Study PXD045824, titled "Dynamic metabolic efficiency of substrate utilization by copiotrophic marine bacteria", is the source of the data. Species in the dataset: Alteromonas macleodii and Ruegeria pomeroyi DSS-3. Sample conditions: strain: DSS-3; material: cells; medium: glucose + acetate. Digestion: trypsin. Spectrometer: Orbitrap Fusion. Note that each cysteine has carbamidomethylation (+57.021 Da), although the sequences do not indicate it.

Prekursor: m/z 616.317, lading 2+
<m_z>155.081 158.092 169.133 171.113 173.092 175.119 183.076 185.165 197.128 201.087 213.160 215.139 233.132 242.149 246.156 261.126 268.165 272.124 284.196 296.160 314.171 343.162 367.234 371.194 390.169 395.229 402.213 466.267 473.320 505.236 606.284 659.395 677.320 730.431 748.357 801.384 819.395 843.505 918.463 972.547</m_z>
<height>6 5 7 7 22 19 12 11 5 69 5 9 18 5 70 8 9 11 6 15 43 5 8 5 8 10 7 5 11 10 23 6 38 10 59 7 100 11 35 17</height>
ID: EALVAAATSGDAR
Posterior probability: 99%
Could also be: nothing close
Mods: none | Chemical formula: C50H86N16O20 | Calculated mass: 1230.6204 Da | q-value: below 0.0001 | From protein: Dihydroorotase (pyrC, Q5LQ43) | Position in protein: 230-242 | Organism: Ruegeria pomeroyi | Observed mass: 1230.619 Da
Fragment annotation: y1-NH3 (158.092) | internal VA (171.113) | a2 (173.092) | y1 (175.119) | b2-H2O (183.076) | internal LV-CO (185.165) | b2 (201.087) | internal LV (213.160) | internal VAA (242.149) | y2 (246.156) | internal ALV (284.196) | b3-H2O (296.160) | b3 (314.171) | b4-H2O (395.229) | b5-H2O (466.267) | y5 (505.236) | y6 (606.284) | y7 (677.320) | y8 (748.357) | y9-H2O (801.384) | y9 (819.395) | y10 (918.463)